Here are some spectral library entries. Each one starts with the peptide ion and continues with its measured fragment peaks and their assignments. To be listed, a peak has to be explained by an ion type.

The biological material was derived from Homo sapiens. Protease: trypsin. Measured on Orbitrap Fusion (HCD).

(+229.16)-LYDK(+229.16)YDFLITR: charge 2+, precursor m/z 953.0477
<peaks>
649.403   999 "y5"
230.170   858 "tag ion"
1256.689   692 "b6"
944.540   508 "p-NH3^2"
642.880   435 "y8^2"
1284.750   409 "y8"
702.388   360 "b7^2"
758.924   345 "b8^2"
175.119   330 "y1"
621.344   319 "b3"
1562.842   259 "y10"
815.468   245 "b9^2"
343.254   236 "b1"
628.849   168 "b6^2"
636.354   123 "int YDK(+229.16)"
781.925   110 "y10^2"
315.259   104 "a1"
764.431   95 "y6"
978.599   91 "b4"
865.991   85 "b10^2"
</peaks>
How sure: 99%

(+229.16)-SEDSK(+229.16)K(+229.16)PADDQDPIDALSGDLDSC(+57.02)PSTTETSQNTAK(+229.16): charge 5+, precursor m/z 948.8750
<peaks>
1002.529   999 "b12^2"
777.076   828 "b15^3"
668.688   692 "b12^3"
800.756   670 "b16^3"
924.811   645 "b20^3"
662.404   580 "y4"
978.542   512 "y7"
376.275   494 "y1"
447.312   489 "y2"
877.494   473 "y6"
1107.590   439 "y8"
548.361   418 "y3"
838.449   347 "b17^3"
880.985   337 "b10^2"
1200.625   329 "b16^2"
823.471   319 "b9^2"
1000.846   315 "b22^3"
1493.766   290 "y12"
1165.109   283 "b15^2"
561.272   251 "b3"
790.462   232 "y5"
230.170   203 "tag ion"
738.735   191 "b14^3"
1005.556   189 "b5"
867.459   188 "b18^3"
503.283   177 "b5^2"
747.389   176 "y12^2"
1386.710   176 "b20^2"
962.504   169 "b21^3"
701.039   162 "b13^3"
681.913   157 "b6^2"
1029.862   156 "b23^3"
133.043   148 "imm C(cam)"
1257.178   140 "b17^2"
773.439   113 "y5-NH3"
988.534   110 "b5-NH3"
</peaks>
How sure: 99%

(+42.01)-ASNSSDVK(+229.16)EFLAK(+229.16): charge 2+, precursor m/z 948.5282
<peaks>
646.921   999 "y7^2"
940.021   638 "p-NH3^2"
230.170   537 "tag ion"
939.524   461 "p-H2O^2"
376.276   366 "y1"
447.313   342 "y2"
1189.589   323 "b9"
836.510   280 "y5"
1336.658   261 "b10"
1449.741   250 "b11"
1060.548   245 "b8"
707.466   243 "y4"
892.005   234 "y12^2"
597.387   195 "y6^2"
1520.782   194 "b12"
560.398   191 "y3"
791.468   182 "y10^2"
1193.764   161 "y6"
704.436   144 "y8^2"
747.952   119 "y9^2"
848.488   104 "y11^2"
402.161   70 "b4"
1308.673   63 "a10"
1494.894   63 "y9"
1032.556   63 "a8"
1292.838   53 "y7"
818.498   51 "y5-H2O"
1161.594   48 "a9"
1421.745   48 "a11"
839.975   39 "y11-NH3^2"
202.082   39 "int SN"
1581.920   36 "y10"
297.119   31 "b3-H2O"
604.223   30 "b6"
</peaks>
How sure: 99%

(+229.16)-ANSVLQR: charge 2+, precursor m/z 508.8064
<peaks>
601.351   999 "b4"
714.436   771 "b5"
175.119   751 "y1"
502.283   409 "b3"
230.170   397 "tag ion"
842.498   357 "b6"
716.406   252 "y6"
500.295   232 "p-NH3^2"
573.357   220 "a4"
286.151   217 "y2-NH3"
499.800   113 "p-H2O^2"
301.208   108 "b1"
158.092   106 "y1-NH3"
415.251   106 "b2"
814.501   85 "a6"
399.235   84 "y3-NH3"
242.150   82 "int LQ"
101.071   77 "imm Q"
273.212   77 "a1"
112.087   70 "imm R-NH3"
583.342   66 "b4-H2O"
686.442   64 "a5"
303.178   56 "y2"
416.261   49 "y3"
474.289   48 "a3"
484.272   46 "b3-H2O"
515.329   40 "y4"
699.382   32 "y6-NH3"
</peaks>
How sure: 99%

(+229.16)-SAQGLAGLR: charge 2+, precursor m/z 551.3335
<peaks>
230.170   999 "tag ion"
814.463   980 "b7"
175.119   875 "y1"
686.405   575 "b5"
573.319   486 "b4"
757.441   456 "b6"
542.328   418 "p-H2O^2"
785.465   319 "y8"
927.547   252 "b8"
317.202   240 "b1"
158.092   234 "y1-NH3"
516.297   228 "b3"
714.424   207 "y7"
328.198   205 "y3-NH3"
658.412   202 "a5"
399.235   167 "y4-NH3"
586.372   157 "y6"
388.240   145 "b2"
271.176   132 "y2-NH3"
899.558   120 "a8"
416.261   95 "y4"
112.087   88 "imm R-NH3"
740.414   82 "b6-NH3"
289.207   76 "a1"
</peaks>
How sure: 99%